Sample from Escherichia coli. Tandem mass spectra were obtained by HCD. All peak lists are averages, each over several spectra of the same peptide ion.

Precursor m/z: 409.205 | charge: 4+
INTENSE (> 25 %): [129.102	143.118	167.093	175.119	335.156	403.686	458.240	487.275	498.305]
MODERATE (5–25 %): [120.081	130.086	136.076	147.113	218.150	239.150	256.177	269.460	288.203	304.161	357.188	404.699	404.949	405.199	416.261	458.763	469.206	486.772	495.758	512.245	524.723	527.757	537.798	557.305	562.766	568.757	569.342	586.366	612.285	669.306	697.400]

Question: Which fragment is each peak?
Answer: y6 612.29, y7 669.31, y7^2 335.16, y8^2 403.69, y8^3 269.46, y9^2 469.21, y11^2 568.76, y14^3 512.25, b2 256.18, b4 498.31, b5 569.34, b6 697.40, y10-NH3^2 524.72, b2-NH3 239.15, b2-NH3^2 120.08, parent-H2O^4 404.70, parent-NH3^4 404.95, parent-NH3^4 isotope 405.20

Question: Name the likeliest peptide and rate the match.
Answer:
1. VRIEAQMHGGGHERG | near certain

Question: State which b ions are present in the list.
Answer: b2, b4, b5 and b6.

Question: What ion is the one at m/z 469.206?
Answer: The peak at m/z 469.206 comes from y9^2, that is, the last 9 residues (MHGGGHERG), charge 2+.

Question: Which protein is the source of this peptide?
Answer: Cysteine desulfurase IscS (iscS, P0A6B7), residues 224 to 238.